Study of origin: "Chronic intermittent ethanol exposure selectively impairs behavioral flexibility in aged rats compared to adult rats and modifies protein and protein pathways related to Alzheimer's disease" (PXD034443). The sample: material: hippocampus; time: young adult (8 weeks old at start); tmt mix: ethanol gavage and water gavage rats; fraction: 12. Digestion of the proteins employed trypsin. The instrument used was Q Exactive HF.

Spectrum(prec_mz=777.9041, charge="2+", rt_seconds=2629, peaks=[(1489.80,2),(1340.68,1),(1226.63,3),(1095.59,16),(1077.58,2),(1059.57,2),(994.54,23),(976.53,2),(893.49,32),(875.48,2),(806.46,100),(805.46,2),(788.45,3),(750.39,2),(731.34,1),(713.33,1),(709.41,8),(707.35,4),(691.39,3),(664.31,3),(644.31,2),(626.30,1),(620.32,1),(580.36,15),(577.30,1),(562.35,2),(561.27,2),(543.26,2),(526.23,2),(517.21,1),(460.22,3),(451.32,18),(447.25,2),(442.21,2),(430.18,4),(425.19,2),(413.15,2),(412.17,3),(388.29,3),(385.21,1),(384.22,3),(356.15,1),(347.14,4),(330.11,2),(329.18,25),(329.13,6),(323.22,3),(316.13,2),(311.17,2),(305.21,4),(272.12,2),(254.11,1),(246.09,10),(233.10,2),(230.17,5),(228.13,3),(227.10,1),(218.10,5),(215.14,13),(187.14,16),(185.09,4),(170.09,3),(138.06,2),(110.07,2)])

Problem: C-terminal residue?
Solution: Lysine, K.

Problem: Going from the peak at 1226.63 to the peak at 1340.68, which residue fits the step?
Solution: With a residue mass of 114.04, asparagine (N) matches the gap of 114.05.

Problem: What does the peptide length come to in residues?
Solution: It contains 11 residues.

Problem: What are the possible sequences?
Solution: TLNMTTSPEEK[TMTpro] (0.99)

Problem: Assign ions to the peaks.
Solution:
- 451.32: y1
- 580.36: y2
- 709.41: y3
- 806.46: y4
- 893.49: y5
- 447.25: y5^2
- 994.54: y6
- 1095.59: y7
- 1226.63: y8
- 1340.68: y9
- 215.14: b2
- 329.18: b3
- 460.22: b4
- 561.27: b5
- 562.35: y2-18
- 691.39: y3-18
- 788.45: y4-18
- 875.48: y5-18
- 976.53: y6-18
- 1077.58: y7-18
- 311.17: b3-18
- 442.21: b4-18
- 543.26: b5-18
- 644.31: b6-18
- 731.34: b7-18
- 187.14: a2
- 185.09: internal SP
- 218.10: internal NM-28
- 227.10: internal PE
- 228.13: internal LN
- 233.10: internal MT
- 246.09: internal NM
- 329.13: internal NMT-18
- 347.14: internal NMT
- 356.15: internal PEE
- 305.21: cleaved tag

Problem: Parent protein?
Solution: GMP synthase [glutamine-hydrolyzing] (Gmps, Q4V7C6), residues 326 to 336.